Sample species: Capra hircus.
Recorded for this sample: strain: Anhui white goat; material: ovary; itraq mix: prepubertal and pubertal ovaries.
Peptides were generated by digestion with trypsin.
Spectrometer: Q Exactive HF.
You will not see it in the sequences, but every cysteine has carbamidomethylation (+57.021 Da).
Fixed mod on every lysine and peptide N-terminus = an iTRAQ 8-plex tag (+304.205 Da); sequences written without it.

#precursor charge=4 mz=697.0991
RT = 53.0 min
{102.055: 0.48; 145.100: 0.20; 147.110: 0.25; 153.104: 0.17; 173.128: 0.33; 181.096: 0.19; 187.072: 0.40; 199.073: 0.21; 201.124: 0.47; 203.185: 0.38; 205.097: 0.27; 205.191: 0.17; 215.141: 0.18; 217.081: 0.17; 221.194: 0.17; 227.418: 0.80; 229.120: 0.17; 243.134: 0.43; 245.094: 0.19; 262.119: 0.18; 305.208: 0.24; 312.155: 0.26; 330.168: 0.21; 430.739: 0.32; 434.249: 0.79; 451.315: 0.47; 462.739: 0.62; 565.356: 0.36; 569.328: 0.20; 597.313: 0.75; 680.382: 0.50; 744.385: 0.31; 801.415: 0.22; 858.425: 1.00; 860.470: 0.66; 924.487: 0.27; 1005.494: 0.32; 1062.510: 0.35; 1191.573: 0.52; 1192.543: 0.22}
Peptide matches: {"EYFGGFGEVESIELPM(ox)DNK": "99%"}
Theoretical neutral mass: 2784.3778 Da | Matched intensity: 74% | Cleavages seen: 12 of 18 | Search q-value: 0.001 | Observed mass: 2784.367 Da
Explained peaks:
mz,ion
102.055,imm. E
173.128,int. SI-CO
187.072,int. GE
201.124,int. SI
205.097,int. FG
217.081,int. ES
243.134,int. IE
245.094,int. PM(ox)
262.119,int. FGG
430.739,y5-CH4SO(2+)
434.249,b1
451.315,y1
462.739,y5(2+)
565.356,y2
569.328,a2
597.313,b2
680.382,y3
744.385,b3
801.415,b4
858.425,b5
860.470,y5-CH4SO
924.487,y5
1005.494,b6
1062.510,b7
1191.573,b8